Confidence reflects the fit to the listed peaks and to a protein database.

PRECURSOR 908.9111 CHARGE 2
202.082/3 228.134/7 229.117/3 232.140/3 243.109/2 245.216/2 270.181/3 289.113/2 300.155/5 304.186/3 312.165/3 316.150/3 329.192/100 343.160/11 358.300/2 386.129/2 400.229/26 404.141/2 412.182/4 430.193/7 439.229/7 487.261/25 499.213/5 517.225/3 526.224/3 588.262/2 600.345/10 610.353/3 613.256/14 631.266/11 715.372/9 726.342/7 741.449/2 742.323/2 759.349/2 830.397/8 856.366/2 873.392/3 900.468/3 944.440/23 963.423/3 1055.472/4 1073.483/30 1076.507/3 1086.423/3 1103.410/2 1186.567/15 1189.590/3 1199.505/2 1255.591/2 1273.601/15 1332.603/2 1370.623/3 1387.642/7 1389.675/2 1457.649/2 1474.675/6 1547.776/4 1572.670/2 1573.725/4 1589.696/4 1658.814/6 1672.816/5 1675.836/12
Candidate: (carb)-ALDSNSLENDDLSAPGR
Chance of being right: 99%
Molecular formula: C72H117N23O32 | Error: -8.7 ppm | Taxon: Homo sapiens | Measured neutral mass: 1815.808 Da
Fragment ions:
| m/z | ion |
|---|---|
| 202.082 | SN internal |
| 228.134 | b2 |
| 229.117 | LD internal |
| 232.140 | y2 |
| 289.113 | SNS internal |
| 312.165 | y3-NH3 |
| 316.150 | LDS internal |
| 329.192 | y3 |
| 343.160 | b3 |
| 400.229 | y4 |
| 404.141 | DSNS internal |
| 412.182 | b4-H2O |
| 430.193 | b4 |
| 487.261 | y5 |
| 526.224 | b5-H2O |
| 600.345 | y6 |
| 613.256 | b6-H2O |
| 631.266 | b6 |
| 715.372 | y7 |
| 726.342 | b7-H2O |
| 830.397 | y8 |
| 856.366 | b8-NH3 |
| 873.392 | b8 |
| 944.440 | y9 |
| 1055.472 | y10-H2O |
| 1073.483 | y10 |
| 1186.567 | y11 |
| 1255.591 | y12-H2O |
| 1273.601 | y12 |
| 1370.623 | y13-NH3 |
| 1387.642 | y13 |
| 1457.649 | y14-NH3 |
| 1474.675 | y14 |
| 1572.670 | y15-NH3 |
| 1589.696 | y15 |

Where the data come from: Derived from Homo sapiens. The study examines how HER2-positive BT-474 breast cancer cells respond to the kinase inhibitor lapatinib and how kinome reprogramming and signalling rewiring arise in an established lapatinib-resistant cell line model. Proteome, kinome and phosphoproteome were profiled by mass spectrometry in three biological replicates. Experimental condition: strain: BT-474; material: cultured breast cancer cells; extract: full proteome, hydrophilic strong anion exchange fractionation; fraction: 15. The digestion used trypsin. Fragment ions were generated by HCD.